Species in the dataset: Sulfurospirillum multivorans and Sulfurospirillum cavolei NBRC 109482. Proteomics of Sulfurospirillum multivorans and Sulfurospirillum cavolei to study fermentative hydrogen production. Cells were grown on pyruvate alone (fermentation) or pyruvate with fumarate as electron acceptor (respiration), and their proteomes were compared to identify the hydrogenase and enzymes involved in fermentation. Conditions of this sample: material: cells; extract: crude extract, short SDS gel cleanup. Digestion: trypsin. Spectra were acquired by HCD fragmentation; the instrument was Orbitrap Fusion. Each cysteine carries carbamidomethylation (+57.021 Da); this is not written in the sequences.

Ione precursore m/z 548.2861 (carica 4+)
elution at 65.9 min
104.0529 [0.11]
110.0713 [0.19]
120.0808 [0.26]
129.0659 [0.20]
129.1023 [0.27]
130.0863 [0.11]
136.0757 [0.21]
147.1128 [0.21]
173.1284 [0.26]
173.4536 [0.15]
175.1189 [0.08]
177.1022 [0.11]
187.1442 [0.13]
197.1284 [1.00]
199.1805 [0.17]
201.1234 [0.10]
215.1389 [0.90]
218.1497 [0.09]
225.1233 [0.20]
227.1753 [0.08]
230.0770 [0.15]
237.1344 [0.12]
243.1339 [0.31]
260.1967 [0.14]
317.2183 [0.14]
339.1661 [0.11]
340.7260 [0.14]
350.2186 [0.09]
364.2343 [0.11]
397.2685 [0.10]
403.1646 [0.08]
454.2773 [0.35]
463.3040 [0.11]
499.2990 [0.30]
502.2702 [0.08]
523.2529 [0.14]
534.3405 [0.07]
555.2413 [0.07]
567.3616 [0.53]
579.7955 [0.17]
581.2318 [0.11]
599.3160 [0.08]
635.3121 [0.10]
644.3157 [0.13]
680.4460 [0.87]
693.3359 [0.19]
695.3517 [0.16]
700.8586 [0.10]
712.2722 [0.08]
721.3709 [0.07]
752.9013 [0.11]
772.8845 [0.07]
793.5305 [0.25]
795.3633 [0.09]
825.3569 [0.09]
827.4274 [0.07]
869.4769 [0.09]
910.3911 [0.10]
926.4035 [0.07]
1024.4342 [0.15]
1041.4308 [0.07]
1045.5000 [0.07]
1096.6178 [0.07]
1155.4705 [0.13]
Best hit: EINDTLGHDVGDMILIHVAK
Estimated probability: 99%
Mods: none | Calculated mass: 2189.1151 Da | Precursor error: +0.1 ppm | Bond coverage: 10 of 19 | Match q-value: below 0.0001 | Protein: Diguanylate cyclase (SMUL_2727, A0AA86DZ46) | Position in protein: 217-236 | Protein's organism: Sulfurospirillum multivorans | Neutral mass: 2189.115 Da
Annotated peaks:
147.1128,y_1
218.1497,y_2
317.2183,y_3
454.2773,y_4
567.3616,y_5
680.4460,y_6
340.7260,y_6++
793.5305,y_7
397.2685,y_7++
1096.6178,y_10
752.9013,y_14++
502.2702,y_14+++
243.1339,b_2
129.1023,y_1-H2O
130.0863,y_1-NH3
201.1234,y_2-NH3
225.1233,b_2-H2O
339.1661,b_3-H2O
555.2413,b_5-H2O
215.1389,a_2
199.1805,internal IL-CO
227.1753,internal IL
230.0770,internal ND
237.1344,internal HV
350.2186,internal IHV
364.2343,internal LIH
403.1646,internal VGDM
463.3040,internal LIHV
104.0529,immonium M
110.0713,immonium H